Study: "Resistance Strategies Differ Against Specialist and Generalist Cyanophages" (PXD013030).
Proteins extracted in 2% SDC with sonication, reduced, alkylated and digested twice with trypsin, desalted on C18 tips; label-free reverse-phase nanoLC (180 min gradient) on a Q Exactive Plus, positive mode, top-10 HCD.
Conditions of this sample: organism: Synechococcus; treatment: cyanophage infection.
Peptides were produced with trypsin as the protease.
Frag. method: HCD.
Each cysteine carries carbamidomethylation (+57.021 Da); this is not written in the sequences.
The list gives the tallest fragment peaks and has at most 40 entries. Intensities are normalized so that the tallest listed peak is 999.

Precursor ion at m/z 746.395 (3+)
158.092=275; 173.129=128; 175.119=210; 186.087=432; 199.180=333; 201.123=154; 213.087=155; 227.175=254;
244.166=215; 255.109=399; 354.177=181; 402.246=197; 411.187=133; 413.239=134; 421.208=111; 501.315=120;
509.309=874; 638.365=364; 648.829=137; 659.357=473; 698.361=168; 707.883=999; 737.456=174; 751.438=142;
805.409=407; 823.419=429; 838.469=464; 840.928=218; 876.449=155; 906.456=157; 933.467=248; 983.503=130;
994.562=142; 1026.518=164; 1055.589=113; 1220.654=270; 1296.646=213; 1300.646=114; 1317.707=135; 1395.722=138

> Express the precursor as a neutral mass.
First m/z − 1.00728, then × 3: 2236.163 Da.

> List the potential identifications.
LIADPDPTPPPEGVSLEPPAPK - almost certain, 99%

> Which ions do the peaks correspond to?
707.883 y14²⁺, 509.309 y5, 659.357 y13²⁺, 838.469 y8, 823.419 b8, 805.409 b8-H2O, 199.180 a2, 1220.654 y12, 227.175 b2, 244.166 y2, 213.087 internal DP, 201.123 internal SL, 994.562 y10, 751.438 y7, 1317.707 y13, 413.239 b4, 411.187 internal PDPT, 173.129 internal SL-CO, 1300.646 b13, 421.208 internal PPPE

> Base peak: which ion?
Peak m/z 707.883 -> y14²⁺: the last 14 residues (PPPEGVSLEPPAPK), charge 2+.

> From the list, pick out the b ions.
b2, b4, b8 and b13.

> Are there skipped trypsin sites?
Count: 0.

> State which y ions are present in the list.
y2, y5, y7, y8, y10, y12, y13 and y14.